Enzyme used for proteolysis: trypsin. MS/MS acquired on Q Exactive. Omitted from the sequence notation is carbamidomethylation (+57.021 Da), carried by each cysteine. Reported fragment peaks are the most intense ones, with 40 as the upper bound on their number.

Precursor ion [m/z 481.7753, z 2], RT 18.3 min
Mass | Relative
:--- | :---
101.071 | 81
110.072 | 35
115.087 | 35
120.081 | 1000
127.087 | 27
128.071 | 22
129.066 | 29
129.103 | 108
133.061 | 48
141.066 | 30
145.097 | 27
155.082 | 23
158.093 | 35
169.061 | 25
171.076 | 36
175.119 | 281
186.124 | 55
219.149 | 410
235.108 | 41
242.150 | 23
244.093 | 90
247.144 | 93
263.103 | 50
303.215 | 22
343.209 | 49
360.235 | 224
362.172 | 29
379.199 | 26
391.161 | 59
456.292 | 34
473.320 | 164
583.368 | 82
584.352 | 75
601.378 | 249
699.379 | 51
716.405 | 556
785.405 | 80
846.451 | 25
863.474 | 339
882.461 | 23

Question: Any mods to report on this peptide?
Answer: No, none.

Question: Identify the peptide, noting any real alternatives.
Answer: VFDQIGKR
ID confidence: firm, 99%

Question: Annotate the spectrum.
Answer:
101.071	imm. Q
120.081	imm. F
158.093	y1-NH3
175.119	y1
186.124	int GK
219.149	a2
235.108	int FD-CO
242.150	int QI
244.093	int DQ
247.144	b2
263.103	int FD
303.215	y2
343.209	y3-NH3
360.235	y3
362.172	b3
391.161	int FDQ
456.292	y4-NH3
473.320	y4
584.352	y5-NH3
601.378	y5
699.379	y6-NH3
716.405	y6
846.451	y7-NH3
863.474	y7

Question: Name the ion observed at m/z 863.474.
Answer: m/z 863.474, ion y7, the last 7 residues (FDQIGKR), charge 1+.

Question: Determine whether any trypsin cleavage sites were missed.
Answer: 1 missed: after K7.